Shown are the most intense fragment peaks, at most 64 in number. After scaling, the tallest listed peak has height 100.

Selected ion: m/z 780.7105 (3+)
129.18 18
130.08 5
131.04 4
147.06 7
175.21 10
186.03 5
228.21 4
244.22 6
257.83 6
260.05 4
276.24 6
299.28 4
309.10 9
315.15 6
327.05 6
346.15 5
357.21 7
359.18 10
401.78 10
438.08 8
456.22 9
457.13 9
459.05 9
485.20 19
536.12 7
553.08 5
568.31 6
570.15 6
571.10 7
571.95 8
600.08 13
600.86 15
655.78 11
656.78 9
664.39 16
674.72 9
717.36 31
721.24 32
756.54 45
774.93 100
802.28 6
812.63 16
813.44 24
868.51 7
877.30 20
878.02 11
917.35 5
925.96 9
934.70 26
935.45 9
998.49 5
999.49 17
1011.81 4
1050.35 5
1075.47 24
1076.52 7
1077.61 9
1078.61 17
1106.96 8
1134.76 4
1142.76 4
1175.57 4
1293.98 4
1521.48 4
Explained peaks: 175.21 [y1], 186.03 [b2], 244.22 [y2-18], 327.05 [b4-17], 359.18 [y3], 456.22 [b5-17], 459.05 [y8^2], 568.31 [y5-18], 570.15 [b6-18], 600.08 [b12^2], 655.78 [y12-17^2 or y12-18^2], 664.39 [y12^2], 721.24 [y13^2], 756.54 [y14^2], 774.93 [parent-18^3], 877.30 [y16^2], 878.02 [b17^2], 934.70 [y17^2], 999.49 [y18^2], 1106.96 [y21^2], 1142.76 [y10]
Matches:
#1 QGGTEDQLAIQGPEDNTARPSR 99%
Formula: C94H154N32O38; Calculated monoisotopic mass: 2339.1102 Da; Precursor error: -0.2 ppm; Matched intensity: 49%; Cleavages seen: 13 of 21; Precursor neutral mass: 2339.110 Da; Stretches of unproven order: G3-T4, Q7-L8, Q11-G12, P13-E14, D15-T17, A18-R19, P20-S21

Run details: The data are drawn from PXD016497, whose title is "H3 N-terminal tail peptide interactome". The sample was obtained from Xenopus laevis. Sample conditions: material: egg extract; extract: biotinylated H3.3 N-terminal tail peptide pull-down, streptavidin beads. Digestion was done with trypsin. Which instrument and fragmentation? Orbitrap Fusion and HCD. Expect fragment mass errors of up to 0.5 m/z.